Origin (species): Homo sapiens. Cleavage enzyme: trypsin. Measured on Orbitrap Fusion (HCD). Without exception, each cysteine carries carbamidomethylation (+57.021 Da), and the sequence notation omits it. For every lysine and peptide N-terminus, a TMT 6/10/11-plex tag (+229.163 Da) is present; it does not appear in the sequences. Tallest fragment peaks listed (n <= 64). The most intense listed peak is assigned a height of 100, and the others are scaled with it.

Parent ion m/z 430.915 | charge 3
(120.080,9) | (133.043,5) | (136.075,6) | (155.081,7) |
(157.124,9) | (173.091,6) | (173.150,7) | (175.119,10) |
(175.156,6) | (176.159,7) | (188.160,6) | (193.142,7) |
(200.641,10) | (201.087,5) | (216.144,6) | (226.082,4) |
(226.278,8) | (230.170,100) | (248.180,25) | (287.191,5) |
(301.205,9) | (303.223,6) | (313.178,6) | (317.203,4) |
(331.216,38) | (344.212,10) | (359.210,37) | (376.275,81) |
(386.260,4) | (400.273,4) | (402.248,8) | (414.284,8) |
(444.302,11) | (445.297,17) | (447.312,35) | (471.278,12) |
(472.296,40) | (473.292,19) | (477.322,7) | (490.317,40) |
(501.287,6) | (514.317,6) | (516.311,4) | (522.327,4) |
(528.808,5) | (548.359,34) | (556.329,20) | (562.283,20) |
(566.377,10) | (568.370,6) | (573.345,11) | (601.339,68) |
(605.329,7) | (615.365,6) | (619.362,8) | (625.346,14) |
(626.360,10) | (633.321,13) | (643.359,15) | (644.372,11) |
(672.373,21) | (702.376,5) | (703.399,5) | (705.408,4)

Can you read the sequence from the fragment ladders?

The precursor has m/z 430.915 and charge 3+, which gives a neutral mass of 1289.723 Da.

Start at 19.018 (water plus a proton) and follow the y series from the C-terminus:
y1 376.275: +357.257 = K(+229.16)
y2 490.317: +114.042 = N
y3 619.362: +129.045 = E
MH+ exceeds the last y ion by 671.37, corresponding to a stretch of undetermined residues

From the N-terminus, the b series, with one proton (1.007) as its origin:
b1 359.210: +358.203 = E with the terminal +229.16
b2 472.296: +113.086 = L/I
b3 601.339: +129.043 = E
b4 672.373: +71.034 = A
What remains between the final b ion and the whole peptide (MH+, less water)? 600.35 = a stretch of undetermined residues

Peptide: EIEAENK | calculated mass: 1289.723 Da. These steps cannot tell L from I.

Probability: 98%
Identified fragments: 376.275 (y1 +K), 490.317 (y2 +N), 619.362 (y3 +E), 359.210 (b1 +E), 472.296 (b2 +I), 601.339 (b3 +E), 672.373 (b4 +A), 473.292 (y2-NH3), 331.216 (a1), 444.302 (a2), 573.345 (a3), 230.170 (cleaved tag)